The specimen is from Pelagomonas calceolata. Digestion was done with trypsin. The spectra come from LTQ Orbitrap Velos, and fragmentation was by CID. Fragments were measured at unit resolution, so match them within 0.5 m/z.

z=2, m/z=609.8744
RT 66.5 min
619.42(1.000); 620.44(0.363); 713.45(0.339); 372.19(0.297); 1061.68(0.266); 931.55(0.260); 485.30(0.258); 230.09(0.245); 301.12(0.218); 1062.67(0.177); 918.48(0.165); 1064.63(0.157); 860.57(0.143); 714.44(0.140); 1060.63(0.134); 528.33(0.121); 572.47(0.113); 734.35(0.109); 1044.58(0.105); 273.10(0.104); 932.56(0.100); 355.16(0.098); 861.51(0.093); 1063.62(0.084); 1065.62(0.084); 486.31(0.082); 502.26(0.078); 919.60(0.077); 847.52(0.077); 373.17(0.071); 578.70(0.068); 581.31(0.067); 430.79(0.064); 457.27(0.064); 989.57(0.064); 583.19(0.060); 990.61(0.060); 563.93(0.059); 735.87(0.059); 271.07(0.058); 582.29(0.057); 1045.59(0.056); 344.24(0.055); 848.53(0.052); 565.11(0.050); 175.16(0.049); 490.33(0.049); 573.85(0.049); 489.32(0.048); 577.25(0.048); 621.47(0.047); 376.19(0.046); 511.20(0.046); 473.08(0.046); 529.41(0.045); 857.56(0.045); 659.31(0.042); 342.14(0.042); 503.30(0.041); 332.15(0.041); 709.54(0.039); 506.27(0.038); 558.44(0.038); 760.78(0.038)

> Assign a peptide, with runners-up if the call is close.
(+229.16)-AALDLFALR
Confidence: firm

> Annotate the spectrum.
619.42 (y5), 620.44 (y5 isotope), 713.45 (b5), 372.19 (b2), 931.55 (b7), 485.30 (b3), 301.12 (b1), 918.48 (y8), 860.57 (b6), 714.44 (b5 isotope), 734.35 (y6), 1044.58 (b8), 273.10 (a1), 932.56 (b7 isotope), 355.16 (b2-NH3), 861.51 (b6 isotope), 486.31 (b3 isotope), 919.60 (y8 isotope), 847.52 (y7), 373.17 (b2 isotope), 457.27 (a3), 271.07 (y2-NH3), 1045.59 (b8 isotope), 344.24 (a2), 848.53 (y7 isotope), 175.16 (y1), 489.32 (y4-NH3), 342.14 (y3-NH3), 506.27 (y4)